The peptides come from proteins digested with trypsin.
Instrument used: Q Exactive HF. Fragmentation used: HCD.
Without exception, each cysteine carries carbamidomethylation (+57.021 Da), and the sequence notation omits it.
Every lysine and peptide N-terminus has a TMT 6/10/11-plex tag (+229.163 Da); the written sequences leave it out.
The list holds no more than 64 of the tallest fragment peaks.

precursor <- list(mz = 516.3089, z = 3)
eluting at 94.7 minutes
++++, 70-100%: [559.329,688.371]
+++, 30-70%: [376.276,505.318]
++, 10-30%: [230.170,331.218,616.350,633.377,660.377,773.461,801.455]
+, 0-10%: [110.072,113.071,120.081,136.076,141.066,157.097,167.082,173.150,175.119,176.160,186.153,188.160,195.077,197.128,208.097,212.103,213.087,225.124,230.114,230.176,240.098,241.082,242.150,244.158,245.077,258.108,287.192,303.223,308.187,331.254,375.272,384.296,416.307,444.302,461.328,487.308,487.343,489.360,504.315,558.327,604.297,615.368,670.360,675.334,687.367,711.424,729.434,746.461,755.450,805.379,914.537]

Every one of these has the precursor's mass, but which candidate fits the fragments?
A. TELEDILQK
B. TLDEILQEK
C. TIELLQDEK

Candidate B.

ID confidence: 99%
Labelled peaks: 376.276 is y1 | 505.318 is y2 | 633.377 is y3 | 746.461 is y4 | 331.218 is b1 | 444.302 is b2 | 559.329 is b3 | 688.371 is b4 | 801.455 is b5 | 914.537 is b6 | 487.308 is y2-H2O | 244.158 is y2-H2O++ | 615.368 is y3-H2O | 616.350 is y3-NH3 | 308.187 is y3-H2O++ | 729.434 is y4-NH3 | 670.360 is b4-H2O | 303.223 is a1 | 416.307 is a2 | 660.377 is a4 | 773.461 is a5 | 230.114 is int. QE-CO | 240.098 is int. QE-H2O | 242.150 is int. LQ | 245.077 is int. DE | 258.108 is int. QE | 230.170 is whole tag